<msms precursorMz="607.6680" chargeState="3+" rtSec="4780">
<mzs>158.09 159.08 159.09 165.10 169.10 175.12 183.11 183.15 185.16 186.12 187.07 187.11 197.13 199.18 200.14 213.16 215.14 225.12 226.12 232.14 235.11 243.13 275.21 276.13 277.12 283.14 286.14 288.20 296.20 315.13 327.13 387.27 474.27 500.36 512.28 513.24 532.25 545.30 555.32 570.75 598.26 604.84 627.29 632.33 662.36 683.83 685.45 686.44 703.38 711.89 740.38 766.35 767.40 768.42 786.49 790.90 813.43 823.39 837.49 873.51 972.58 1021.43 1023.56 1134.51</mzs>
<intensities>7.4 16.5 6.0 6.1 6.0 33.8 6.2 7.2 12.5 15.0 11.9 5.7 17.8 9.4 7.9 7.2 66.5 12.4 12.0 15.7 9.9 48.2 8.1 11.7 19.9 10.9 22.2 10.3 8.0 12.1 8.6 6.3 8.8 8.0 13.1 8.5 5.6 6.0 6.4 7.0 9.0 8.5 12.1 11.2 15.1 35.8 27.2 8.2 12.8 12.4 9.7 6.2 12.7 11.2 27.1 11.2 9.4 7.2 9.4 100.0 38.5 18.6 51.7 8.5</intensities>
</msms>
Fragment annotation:
m/z 158.09: y1-NH3
m/z 175.12: y1
m/z 286.14: b3
m/z 512.28: y8^2+
m/z 604.84: y10^2+
m/z 662.36: y11^2+
m/z 703.38: y12-NH3^2+
m/z 711.89: y12^2+
m/z 813.43: y6
m/z 1023.56: y8
Matches:
1. GDIIVN(deam)GKPIKEYFAR [good]
PTMs: deamidation on N6
Calculated mass: 1819.9832 Da
Share of listed intensity explained: 19%
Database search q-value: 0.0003
Protein's organism: Cupriavidus metallidurans
Neutral mass: 1819.982 Da
Stretches of unproven order: G1-I3, G7-K8, P9-I10, K11-A15

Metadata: This one is from Cupriavidus metallidurans CH34. Conditions of this sample: medium: Tris-buffered mineral salt medium with sodium gluconate. The digestion used trypsin. Precursors were fragmented using HCD; instrument: Orbitrap Exploris 480.